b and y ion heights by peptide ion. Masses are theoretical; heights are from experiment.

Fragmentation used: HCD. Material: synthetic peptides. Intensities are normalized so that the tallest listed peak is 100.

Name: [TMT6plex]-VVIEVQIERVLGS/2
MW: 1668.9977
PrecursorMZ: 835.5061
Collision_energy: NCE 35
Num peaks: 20
329.239 100 b1
428.307 66 b2
531.325 31 y5
541.391 26 b3
648.398 33 b9++
660.367 15 y6
670.434 52 b4
697.932 15 b10++
754.474 29 b11++
769.502 22 b5
773.452 10 y7
782.985 20 b12++
897.561 36 b6
901.510 16 y8
1000.579 31 y9
1010.645 9 b7
1129.621 26 y10
1139.687 15 b8
1242.705 37 y11
1341.774 42 y12

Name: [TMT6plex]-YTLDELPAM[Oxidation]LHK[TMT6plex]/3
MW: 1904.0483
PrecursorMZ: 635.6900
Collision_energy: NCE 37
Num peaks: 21
257.171 35 y2++
313.713 8 y3++
376.276 61 y1
387.231 7 y4++
393.234 9 b1
422.749 4 y5++
471.276 20 y6++
494.281 11 b2
513.335 68 y2
527.818 2 y7++
607.365 12 b3
626.419 26 y3
722.392 55 b4
773.454 3 y4
844.491 4 y5
851.435 100 b5
941.544 7 y6
964.519 58 b6
1061.572 2 b7
1132.609 6 b8
1279.644 2 b9

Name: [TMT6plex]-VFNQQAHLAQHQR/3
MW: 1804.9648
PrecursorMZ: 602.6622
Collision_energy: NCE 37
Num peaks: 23
175.119 85 y1
303.178 10 y2
329.239 31 b1
440.236 12 y3
445.241 18 y7++
476.307 32 b2
480.760 6 y8++
527.785 24 b7++
568.295 22 y4
584.327 12 b8++
590.350 41 b3
619.846 13 b9++
639.332 100 y5
683.875 5 b10++
718.409 41 b4
739.374 8 y12++
752.416 88 y6
816.434 11 b12++
846.467 37 b5
889.475 55 y7
917.504 60 b6
960.512 29 y8
1088.571 9 y9

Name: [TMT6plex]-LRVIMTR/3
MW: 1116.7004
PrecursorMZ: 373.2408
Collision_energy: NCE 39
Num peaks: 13
175.119 93 y1
250.181 65 b2++
276.167 32 y2
299.716 15 b3++
343.254 45 b1
356.258 31 b4++
388.234 5 y6++
407.207 100 y3
421.778 12 b5++
499.355 2 b2
520.291 58 y4
619.360 35 y5
711.508 4 b4

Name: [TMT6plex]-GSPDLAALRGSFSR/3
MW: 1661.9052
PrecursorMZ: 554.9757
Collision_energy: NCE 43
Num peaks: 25
175.119 32 y1
262.151 3 y2
287.192 8 b1
355.191 1 y6++
374.224 29 b2
409.219 3 y3
411.733 2 y7++
447.251 3 y8++
482.770 4 y9++
496.251 4 y4
539.312 53 y10++
553.273 26 y5
555.827 2 b9++
584.338 1 b10++
586.303 100 b4
596.825 2 y11++
627.854 4 b11++
645.352 7 y12++
688.868 3 y13++
699.387 22 b5
701.388 3 b12++
744.904 4 b13++
770.425 13 b6
841.462 6 b7
954.546 1 b8

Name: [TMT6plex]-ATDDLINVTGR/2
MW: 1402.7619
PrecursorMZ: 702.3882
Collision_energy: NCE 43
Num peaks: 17
175.119 44 y1
232.140 13 y2
301.207 26 b1
333.188 12 y3
402.255 10 b2
432.257 9 y4
517.282 22 b3
546.299 11 y5
632.309 100 b4
659.383 6 y6
745.393 62 b5
772.468 35 y7
858.477 14 b6
887.495 18 y8
972.520 14 b7
1002.521 3 y9
1103.569 4 y10

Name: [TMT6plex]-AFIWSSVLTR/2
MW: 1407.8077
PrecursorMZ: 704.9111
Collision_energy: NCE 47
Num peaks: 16
175.119 85 y1
276.167 16 y2
288.179 1 y5++
301.207 100 b1
389.251 8 y3
448.276 93 b2
488.319 6 y4
561.360 64 b3
575.351 6 y5
662.383 8 y6
747.439 12 b4
834.471 11 b5
848.462 8 y7
921.503 6 b6
961.547 2 y8
1108.615 3 y9

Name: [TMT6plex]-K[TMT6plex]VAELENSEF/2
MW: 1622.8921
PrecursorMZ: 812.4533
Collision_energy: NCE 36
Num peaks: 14
166.086 14 y1
500.334 48 b5++
564.855 100 b6++
587.428 32 b1
621.877 88 b7++
665.393 27 b8++
686.497 17 b2
729.914 16 b9++
757.534 18 b3
886.576 45 b4
999.660 18 b5
1128.703 20 b6
1242.746 10 b7
1329.778 2 b8